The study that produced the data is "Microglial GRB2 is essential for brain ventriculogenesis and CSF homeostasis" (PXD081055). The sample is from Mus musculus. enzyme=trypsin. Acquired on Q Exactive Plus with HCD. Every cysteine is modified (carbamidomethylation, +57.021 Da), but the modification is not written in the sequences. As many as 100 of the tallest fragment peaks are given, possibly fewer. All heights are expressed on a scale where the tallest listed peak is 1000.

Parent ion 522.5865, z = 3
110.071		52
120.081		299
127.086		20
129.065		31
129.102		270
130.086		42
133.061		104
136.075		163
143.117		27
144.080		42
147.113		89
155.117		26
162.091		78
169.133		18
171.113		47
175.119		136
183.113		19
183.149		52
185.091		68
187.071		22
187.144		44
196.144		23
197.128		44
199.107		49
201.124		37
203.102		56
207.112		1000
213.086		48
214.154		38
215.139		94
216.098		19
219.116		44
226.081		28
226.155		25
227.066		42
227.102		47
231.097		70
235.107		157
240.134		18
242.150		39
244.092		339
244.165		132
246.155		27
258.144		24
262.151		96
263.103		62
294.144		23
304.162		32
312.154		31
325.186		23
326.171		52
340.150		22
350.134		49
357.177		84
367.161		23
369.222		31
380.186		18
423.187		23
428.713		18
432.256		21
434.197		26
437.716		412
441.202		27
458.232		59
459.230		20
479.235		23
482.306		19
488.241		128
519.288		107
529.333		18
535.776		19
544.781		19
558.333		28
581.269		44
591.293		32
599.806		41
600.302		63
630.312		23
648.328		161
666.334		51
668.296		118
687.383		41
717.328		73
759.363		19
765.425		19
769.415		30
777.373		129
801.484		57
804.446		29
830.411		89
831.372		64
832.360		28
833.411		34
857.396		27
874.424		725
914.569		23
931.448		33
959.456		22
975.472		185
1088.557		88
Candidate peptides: {"SFDQLTPEESKER": 0.99}
Molecular formula: C66H104N18O26; Calculated mass: 1564.7369 Da; Mass error: +0.5 ppm; Explained intensity: 62%; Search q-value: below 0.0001; Source protein: Calumenin (Calu, O35887); Protein positions: 60-72; Organism: Mus musculus; Order not fixed by the main ion series: S1-F2
Ion assignments:
imm(F): 120.081
TP-CO internal: 171.113
y1+: 175.119
LT-CO internal: 187.144
LT-H2O internal: 197.128
TP internal: 199.107
a2+: 207.112
QL-CO internal: 214.154
LT internal: 215.139
DQ-CO internal: 216.098
PE internal: 227.102
b2+: 235.107
KE-H2O internal: 240.134
QL internal: 242.150
DQ internal: 244.092
KE internal: 258.144
FD internal: 263.103
y2+: 304.162
b3+: 350.134
DQL internal: 357.177
y6-H2O++: 380.186
y7-H2O++: 428.713
y3+: 432.256
y7++: 437.716
y8-H2O++: 479.235
y8++: 488.241
y4+: 519.288
y9-H2O++: 535.776
y9++: 544.781
y10-H2O++: 599.806
y10-NH3++: 600.302
y5+: 648.328
y6-H2O+: 759.363
y6+: 777.373
y7-NH3+: 857.396
y7+: 874.424
y8+: 975.472
y9+: 1088.557